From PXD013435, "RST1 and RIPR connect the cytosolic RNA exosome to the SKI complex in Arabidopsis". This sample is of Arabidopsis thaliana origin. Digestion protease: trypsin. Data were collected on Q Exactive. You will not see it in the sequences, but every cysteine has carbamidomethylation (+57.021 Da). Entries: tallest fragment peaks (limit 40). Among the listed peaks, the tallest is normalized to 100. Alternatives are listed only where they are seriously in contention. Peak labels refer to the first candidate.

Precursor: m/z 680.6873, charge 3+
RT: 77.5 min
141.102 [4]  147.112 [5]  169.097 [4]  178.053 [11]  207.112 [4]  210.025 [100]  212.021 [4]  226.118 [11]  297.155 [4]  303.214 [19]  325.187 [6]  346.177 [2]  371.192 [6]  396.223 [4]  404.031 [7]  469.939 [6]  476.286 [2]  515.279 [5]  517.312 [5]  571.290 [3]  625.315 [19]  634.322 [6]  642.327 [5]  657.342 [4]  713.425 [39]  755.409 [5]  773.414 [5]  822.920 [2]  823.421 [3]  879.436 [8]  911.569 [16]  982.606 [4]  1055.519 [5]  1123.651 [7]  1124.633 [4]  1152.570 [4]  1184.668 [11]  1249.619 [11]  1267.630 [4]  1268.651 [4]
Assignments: 147.11: y1, 1267.63: y11, 634.32: y11++, 822.92: y14++, 169.10: b2, 297.16: b3, 396.22: b4, 773.41: b7, 1055.52: y9-H2O, 1152.57: y10-H2O, 1249.62: y11-H2O, 625.32: y11-H2O++, 642.33: b6-H2O, 755.41: b7-H2O, 141.10: a2, 325.19: internal PQV, 823.42: y14++ M+1
Putative peptide: APQVYTIPPPKEQ[-17.0265]M[+15.9949]AKDK
Confidence: speculative
Observed mass: 2039.040 Da